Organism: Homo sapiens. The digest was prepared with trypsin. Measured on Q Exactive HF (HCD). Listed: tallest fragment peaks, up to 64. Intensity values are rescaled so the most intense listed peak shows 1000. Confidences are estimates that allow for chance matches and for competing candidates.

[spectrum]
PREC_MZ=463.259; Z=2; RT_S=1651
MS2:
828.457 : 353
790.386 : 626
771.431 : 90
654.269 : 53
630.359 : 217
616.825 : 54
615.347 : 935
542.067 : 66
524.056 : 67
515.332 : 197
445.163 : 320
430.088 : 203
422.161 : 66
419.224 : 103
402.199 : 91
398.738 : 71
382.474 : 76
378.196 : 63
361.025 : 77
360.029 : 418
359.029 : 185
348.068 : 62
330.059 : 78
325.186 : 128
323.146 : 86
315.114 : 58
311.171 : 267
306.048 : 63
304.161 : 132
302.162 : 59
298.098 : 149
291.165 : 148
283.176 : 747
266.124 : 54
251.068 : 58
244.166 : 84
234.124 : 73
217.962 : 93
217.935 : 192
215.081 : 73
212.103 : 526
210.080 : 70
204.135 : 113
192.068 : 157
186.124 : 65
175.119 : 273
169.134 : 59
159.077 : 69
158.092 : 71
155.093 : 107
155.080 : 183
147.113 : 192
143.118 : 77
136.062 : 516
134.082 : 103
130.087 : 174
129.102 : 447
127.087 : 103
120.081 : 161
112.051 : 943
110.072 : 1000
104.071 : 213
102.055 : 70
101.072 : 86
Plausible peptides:
  PGGVPVQGSK	firm
Modified residues: none
Formula: C40H68N12O13
Calculated mass: 924.5029 Da
Bond coverage: 7 of 9
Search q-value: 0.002
Cleavage: one end was not made by the enzyme
Order taken from the database: P5-V6, G8-S9
Ions assigned:
* 101.072 = immonium Q
* 127.087 = a2
* 129.102 = y1-H2O
* 130.087 = y1-NH3
* 147.113 = y1
* 155.080 = b2
* 212.103 = b3
* 283.176 = a4
* 291.165 = y3
* 311.171 = b4
* 325.186 = int. PVQ
* 402.199 = y4-NH3
* 419.224 = y4
* 615.347 = y6
* 771.431 = y8
* 828.457 = y9